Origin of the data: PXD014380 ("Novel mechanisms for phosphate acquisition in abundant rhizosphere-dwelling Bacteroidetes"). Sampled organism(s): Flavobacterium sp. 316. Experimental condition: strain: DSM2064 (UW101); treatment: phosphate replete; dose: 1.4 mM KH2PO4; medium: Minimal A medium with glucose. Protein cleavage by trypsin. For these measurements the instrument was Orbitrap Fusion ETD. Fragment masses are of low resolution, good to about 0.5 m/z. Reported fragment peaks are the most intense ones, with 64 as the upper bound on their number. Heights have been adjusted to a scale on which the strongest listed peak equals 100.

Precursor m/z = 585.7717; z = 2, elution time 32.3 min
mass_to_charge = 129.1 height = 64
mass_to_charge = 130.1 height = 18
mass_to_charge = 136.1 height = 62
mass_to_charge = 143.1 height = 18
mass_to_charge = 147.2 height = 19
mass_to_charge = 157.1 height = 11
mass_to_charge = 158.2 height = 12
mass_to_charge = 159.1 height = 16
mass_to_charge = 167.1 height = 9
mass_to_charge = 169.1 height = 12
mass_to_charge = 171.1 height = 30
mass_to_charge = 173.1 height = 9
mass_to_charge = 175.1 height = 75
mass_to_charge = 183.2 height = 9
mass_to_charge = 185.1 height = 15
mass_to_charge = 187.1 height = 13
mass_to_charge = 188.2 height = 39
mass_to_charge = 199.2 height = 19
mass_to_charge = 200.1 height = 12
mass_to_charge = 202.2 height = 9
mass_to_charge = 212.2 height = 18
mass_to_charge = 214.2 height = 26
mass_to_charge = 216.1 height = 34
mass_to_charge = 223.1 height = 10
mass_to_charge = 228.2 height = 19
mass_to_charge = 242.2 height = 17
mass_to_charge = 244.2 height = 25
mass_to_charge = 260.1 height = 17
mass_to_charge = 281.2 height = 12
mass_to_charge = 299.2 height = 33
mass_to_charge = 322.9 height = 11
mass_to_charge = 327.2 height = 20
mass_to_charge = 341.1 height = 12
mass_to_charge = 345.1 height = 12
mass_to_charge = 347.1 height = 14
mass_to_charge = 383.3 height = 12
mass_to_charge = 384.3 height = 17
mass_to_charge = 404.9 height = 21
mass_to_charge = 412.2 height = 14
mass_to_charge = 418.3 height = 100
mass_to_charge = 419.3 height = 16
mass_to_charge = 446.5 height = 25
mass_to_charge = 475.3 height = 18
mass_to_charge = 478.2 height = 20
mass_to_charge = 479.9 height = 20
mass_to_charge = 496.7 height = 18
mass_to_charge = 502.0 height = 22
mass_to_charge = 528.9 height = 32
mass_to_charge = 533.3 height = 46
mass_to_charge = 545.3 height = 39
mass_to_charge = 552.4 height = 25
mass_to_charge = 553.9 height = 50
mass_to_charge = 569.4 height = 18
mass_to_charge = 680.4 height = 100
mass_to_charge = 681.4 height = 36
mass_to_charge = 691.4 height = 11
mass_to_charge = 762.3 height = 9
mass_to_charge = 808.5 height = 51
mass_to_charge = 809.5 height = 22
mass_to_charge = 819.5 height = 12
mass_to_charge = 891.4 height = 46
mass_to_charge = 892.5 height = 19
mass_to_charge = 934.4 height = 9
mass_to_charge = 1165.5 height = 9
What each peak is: 175.1 [y1 +R], 418.3 [y3 +GW], 533.3 [y4 +D], 680.4 [y5 +F], 808.5 [y6 +K], 404.9 [y6 2+], 478.2 [y7 2+ +M[+15.9949]], 528.9 [y8 2+ +T], 216.1 [b2 +NT], 157.1 [y1-H2O], 158.2 [y1-NH3], 199.2 [b2-NH3], 345.1 [b3-H2O], 188.2 [a2], 159.1 [imm W], 419.3 [y3 isotope], 681.4 [y5 isotope], 809.5 [y6 isotope]
Sequence: NTM[+15.9949]KFDGWR
Est. probability: 99%
Chemical formula: C51H75N15O15S
Monoisotopic mass: 1169.5288 Da
Bonds covered: 7 of 8
Precursor neutral mass: 1169.529 Da
Residues the ladder does not order: G7-W8